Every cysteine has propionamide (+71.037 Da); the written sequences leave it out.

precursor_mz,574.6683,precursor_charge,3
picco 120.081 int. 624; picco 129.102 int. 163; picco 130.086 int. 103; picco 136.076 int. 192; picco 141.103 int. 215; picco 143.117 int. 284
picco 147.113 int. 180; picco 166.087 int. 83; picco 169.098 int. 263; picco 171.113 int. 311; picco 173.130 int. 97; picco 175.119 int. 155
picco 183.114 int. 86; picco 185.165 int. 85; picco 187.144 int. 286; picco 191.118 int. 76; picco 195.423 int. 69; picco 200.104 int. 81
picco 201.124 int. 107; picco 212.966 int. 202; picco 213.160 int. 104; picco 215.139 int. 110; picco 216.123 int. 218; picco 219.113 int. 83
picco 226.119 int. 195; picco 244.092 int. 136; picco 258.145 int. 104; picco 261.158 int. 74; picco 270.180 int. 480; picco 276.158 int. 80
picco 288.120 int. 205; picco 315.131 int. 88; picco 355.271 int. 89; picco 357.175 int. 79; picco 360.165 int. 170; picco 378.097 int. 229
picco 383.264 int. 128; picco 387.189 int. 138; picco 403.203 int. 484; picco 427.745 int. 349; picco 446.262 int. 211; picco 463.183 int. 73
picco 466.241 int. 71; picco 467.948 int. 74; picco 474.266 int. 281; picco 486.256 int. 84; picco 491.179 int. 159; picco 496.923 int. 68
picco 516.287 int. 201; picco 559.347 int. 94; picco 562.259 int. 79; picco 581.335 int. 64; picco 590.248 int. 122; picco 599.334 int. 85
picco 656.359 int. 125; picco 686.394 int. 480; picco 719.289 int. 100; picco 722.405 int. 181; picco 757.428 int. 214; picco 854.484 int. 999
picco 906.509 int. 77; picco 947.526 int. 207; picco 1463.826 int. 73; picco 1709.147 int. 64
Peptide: GLVLVTDAVPALGLGNGR
Certainty: almost certain, 99%
Could also be: -
Modifications: none
Explained intensity: 40%
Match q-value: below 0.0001
Protein: N-acetylglucosamine-6-phosphate deacetylase (AMDHD2, A7MBC0)
Protein's organism: Bos taurus
Neutral mass: 1720.983 Da
Peaks accounted for:
- y1, 175.119
- y4, 403.203
- y5, 516.287
- y7, 686.394
- y8, 757.428
- y9, 854.484
- y9 2+, 427.745
- b2, 171.113
- b3, 270.180
- b4, 383.264
- a2, 143.117
- a4, 355.271
- int TDA, 288.120
- int VTDA, 387.189
Probably mixed in: DM(+15.99)DLVEVNEAFAPQYLAVEK (4+), giving y1 147.113, b3 378.097, y4 446.262, b4 491.179, y5 559.347, b5 590.248, b6 719.289, y6 722.405

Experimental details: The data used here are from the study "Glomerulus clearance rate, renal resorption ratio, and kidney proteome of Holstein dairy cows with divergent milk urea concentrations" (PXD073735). Derived from Bos taurus. Kidney cortex and medulla powder was lysed, separated by SDS-PAGE, and each lane cut into 10 slices for in-gel trypsin digestion. Peptides were run on EASY-nLC 1200 C18 nanoLC with a Q Exactive HF Orbitrap; slice data merged per animal. Recorded for this sample: strain: German Holstein; material: kidney cortex and medulla; medium: total mixed ration, 15% crude protein. Digestion was done with trypsin. Mass spectrometer used: Q Exactive HF.